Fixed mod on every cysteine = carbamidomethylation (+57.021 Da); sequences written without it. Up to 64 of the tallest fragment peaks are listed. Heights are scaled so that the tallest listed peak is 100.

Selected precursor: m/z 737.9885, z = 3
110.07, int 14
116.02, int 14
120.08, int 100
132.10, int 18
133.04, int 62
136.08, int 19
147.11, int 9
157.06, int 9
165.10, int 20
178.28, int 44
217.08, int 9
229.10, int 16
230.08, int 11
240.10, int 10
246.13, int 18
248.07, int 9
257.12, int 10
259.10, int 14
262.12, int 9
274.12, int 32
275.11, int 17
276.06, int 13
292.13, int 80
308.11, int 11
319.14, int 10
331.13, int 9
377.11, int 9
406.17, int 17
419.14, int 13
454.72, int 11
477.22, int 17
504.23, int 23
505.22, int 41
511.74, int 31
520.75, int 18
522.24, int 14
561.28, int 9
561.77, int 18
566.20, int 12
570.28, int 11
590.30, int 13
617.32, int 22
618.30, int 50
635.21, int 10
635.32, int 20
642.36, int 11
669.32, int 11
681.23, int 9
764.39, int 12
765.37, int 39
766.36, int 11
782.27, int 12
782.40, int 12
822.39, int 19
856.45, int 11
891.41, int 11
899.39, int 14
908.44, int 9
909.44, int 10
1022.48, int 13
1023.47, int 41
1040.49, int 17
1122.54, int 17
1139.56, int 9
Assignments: y(1)+ +L 132.10; y(2)+ +C 292.13; b(2)+ +QQ 257.12; b(4)+ +QH 522.24; b(5)+ +L 635.32; b(6)+ +F 782.40; b(9)+ +GSN 1040.49; b(9)++ 520.75; b(10)+ +V 1139.56; b(10)++ 570.28; y(2)-H2O+ 274.12; b(2)-NH3+ 240.10; b(4)-H2O+ 504.23; b(4)-NH3+ 505.22; b(5)-H2O+ 617.32; b(5)-NH3+ 618.30; b(6)-H2O+ 764.39; b(6)-NH3+ 765.37; b(7)-NH3+ 822.39; b(8)-H2O+ 908.44; b(8)-H2O++ 454.72; b(9)-H2O+ 1022.48; b(9)-NH3+ 1023.47; b(9)-H2O++ 511.74; b(10)-NH3+ 1122.54; b(10)-H2O++ 561.28; b(10)-NH3++ 561.77; b(12)-H2O++ 669.32; int TD 217.08; int CS 248.07; int GSN 259.10; int NF 262.12; int DC 276.06; int FC 308.11; int TDC 377.11; int FGSN 406.17; int CSGN 419.14; imm. H 110.07; imm. F 120.08; imm. C(cam) 133.04; b(8)-H2O+ isotope 909.44
Rank 1: QQQHLFGSNVTDCSGNFCL (prob. 90%)
PTMs: only the fixed ones
Formula: C92H138N28O32S2
Bonds covered: 8 of 18
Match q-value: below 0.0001
Source protein: Serotransferrin (TF, P02787)
Precursor neutral mass: 2210.944 Da
Cleavage: one end was not made by the enzyme
Stretches of unproven order: Q3-H4, G7-N9, T11-F17

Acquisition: The sample originates from Homo sapiens. Experimental condition: material: conditioned medium; strain: leader subpopulation. Enzyme used for proteolysis: trypsin. The instrument in this experiment was Thermo Orbitrap Fusion Lumos Tribrid; ions were fragmented by HCD.